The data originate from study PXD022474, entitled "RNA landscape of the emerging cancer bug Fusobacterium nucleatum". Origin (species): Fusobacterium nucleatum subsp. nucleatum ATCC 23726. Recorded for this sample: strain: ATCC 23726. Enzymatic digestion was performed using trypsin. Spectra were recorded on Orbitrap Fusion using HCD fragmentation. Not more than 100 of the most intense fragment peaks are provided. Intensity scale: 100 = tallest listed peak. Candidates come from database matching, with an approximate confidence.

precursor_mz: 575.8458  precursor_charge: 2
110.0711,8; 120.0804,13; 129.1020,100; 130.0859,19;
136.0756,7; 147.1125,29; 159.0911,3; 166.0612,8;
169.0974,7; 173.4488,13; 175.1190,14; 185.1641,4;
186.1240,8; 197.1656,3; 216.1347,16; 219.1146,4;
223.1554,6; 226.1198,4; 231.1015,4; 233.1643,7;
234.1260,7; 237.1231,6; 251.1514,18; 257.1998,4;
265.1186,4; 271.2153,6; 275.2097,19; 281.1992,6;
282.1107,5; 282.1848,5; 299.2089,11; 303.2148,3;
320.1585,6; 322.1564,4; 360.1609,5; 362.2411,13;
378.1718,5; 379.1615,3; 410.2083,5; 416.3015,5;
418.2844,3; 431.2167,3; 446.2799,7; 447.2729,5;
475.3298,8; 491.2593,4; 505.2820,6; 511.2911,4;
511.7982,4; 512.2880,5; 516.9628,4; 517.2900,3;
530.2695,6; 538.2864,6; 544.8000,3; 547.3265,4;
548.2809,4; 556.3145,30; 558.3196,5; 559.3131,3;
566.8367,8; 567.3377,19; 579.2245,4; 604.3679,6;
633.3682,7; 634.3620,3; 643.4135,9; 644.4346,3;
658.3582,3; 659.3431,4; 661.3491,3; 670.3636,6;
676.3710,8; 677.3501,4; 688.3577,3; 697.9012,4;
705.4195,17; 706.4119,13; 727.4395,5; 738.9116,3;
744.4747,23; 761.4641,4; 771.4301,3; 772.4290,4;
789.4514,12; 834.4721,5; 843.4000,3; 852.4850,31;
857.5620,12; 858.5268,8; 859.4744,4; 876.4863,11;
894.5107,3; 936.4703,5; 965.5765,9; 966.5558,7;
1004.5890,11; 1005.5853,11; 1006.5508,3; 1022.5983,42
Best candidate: KGIFTELSKK 0.99
Modified residues: none
Elemental formula: C53H91N13O15
Error: +1.1 ppm
Explained intensity: 56%
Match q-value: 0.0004
Protein's organism: Fusobacterium nucleatum
Neutral mass: 1149.677 Da
Order not shown by the fragments: none
Matched peaks:
120.08 → immonium F
129.10 → y1-H2O
130.09 → y1-NH3
147.11 → y1
169.10 → b2-NH3
186.12 → b2
216.13 → int SK
257.20 → y2-H2O
271.22 → a3
275.21 → y2
281.20 → b3-H2O
282.18 → b3-NH3
299.21 → b3
362.24 → y3
418.28 → a4
431.22 → int TELS
446.28 → b4
475.33 → y4
511.80 → y9^2
547.33 → b5
566.84 → precursor-H2O^2
567.34 → precursor-NH3^2
604.37 → y5
658.36 → b6-H2O
659.34 → b6-NH3
676.37 → b6
705.42 → y6
761.46 → a7
771.43 → b7-H2O
772.43 → b7-NH3
789.45 → b7
834.47 → y7-H2O
852.49 → y7
876.49 → b8
965.58 → y8
1004.59 → b9
1005.59 → b9 isotope
1022.60 → y9